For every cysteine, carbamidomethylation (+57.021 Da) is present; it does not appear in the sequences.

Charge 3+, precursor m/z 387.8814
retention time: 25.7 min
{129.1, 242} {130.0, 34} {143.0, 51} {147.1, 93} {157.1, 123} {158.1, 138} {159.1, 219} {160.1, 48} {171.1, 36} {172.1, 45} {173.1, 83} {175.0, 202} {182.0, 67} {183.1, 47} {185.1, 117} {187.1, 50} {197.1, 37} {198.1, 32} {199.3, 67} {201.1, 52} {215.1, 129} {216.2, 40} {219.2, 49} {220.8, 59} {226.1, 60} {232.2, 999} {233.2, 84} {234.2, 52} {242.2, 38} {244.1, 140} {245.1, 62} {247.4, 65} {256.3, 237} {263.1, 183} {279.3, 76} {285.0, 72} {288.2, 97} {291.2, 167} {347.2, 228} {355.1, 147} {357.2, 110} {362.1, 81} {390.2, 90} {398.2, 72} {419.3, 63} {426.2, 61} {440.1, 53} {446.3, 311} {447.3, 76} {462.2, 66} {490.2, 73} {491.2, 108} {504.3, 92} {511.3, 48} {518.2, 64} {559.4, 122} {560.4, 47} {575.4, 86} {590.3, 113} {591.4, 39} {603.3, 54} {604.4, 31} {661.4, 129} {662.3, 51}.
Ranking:
1. IKDM(ox)VIVDGR 99%
Chemical formula: C49H88N14O16S | Monoisotopic mass: 1160.6223 Da | Precursor error: +0.0 ppm | Intensity explained: 39% | Bond coverage: 8 of 9 | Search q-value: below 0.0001 | Precursor neutral mass: 1160.622 Da | Residues whose order the peaks leave open: I1-K2
Ions assigned:
- y_1-H2O, 157.1
- y_1-NH3, 158.1
- y_1, 175.0
- y_2-NH3, 215.1
- y_2, 232.2
- b_2, 242.2
- y_3, 347.2
- b_3, 357.2
- y_4, 446.3
- y_4 M+1, 447.3
- b_4, 504.3
- y_5, 559.4
- y_5 M+1, 560.4
- b_5, 603.3

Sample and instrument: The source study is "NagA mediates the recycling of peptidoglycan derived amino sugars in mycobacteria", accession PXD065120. The sample was prepared from Mycolicibacterium smegmatis. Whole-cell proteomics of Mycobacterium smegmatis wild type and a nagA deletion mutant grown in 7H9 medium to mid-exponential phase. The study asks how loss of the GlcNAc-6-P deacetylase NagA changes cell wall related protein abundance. Conditions of this sample: material: whole cells; medium: Middlebrook 7H9; time: mid-exponential phase (OD600 0.8); genotype: nagA deletion mutant. Digestion was done with trypsin. Instrument = Orbitrap Fusion. Expect fragment mass errors of up to 0.5 m/z.